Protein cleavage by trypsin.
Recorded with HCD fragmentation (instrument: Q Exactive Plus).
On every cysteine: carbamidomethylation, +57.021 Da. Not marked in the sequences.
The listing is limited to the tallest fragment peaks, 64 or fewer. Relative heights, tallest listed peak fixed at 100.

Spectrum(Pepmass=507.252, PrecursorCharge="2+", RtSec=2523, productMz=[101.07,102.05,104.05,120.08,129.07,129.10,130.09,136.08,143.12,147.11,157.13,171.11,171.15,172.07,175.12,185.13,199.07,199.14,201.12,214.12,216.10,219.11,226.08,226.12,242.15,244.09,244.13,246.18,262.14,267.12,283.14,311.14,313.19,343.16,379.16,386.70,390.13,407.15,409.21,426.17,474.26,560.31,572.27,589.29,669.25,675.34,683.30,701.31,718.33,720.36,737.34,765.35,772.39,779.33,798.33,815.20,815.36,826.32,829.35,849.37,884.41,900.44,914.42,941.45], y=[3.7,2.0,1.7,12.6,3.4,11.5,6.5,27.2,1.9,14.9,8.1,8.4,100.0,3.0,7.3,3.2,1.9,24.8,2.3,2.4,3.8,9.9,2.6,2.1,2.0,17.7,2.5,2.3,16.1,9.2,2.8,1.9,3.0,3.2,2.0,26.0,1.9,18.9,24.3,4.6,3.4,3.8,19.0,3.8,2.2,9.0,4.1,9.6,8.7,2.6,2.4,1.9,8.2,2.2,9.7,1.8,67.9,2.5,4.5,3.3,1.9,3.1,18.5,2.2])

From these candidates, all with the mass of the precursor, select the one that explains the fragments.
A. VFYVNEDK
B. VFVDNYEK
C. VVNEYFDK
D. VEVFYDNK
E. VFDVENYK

C fits best. Looking at matched b and y ions, we get 3 for A, 2 for B, 9 for C, 2 for D and 2 for E.

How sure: confident
Annotation: 102.05: immonium E; 120.08: immonium F; 129.10: y1-H2O; 130.09: y1-NH3; 136.08: immonium Y; 147.11: y1; 171.15: a2; 199.14: b2; 214.12: VN internal; 216.10: NE-CO internal; 226.08: NE-H2O internal; 244.09: NE internal; 244.13: y2-H2O; 262.14: y2; 283.14: YF-CO internal; 311.14: YF internal; 313.19: b3; 343.16: VNE internal; 407.15: NEY internal; 409.21: y3; 426.17: YFD internal; 572.27: y4; 683.30: y5-H2O; 701.31: y5; 798.33: y6-NH3; 815.36: y6; 849.37: b7-H2O; 914.42: y7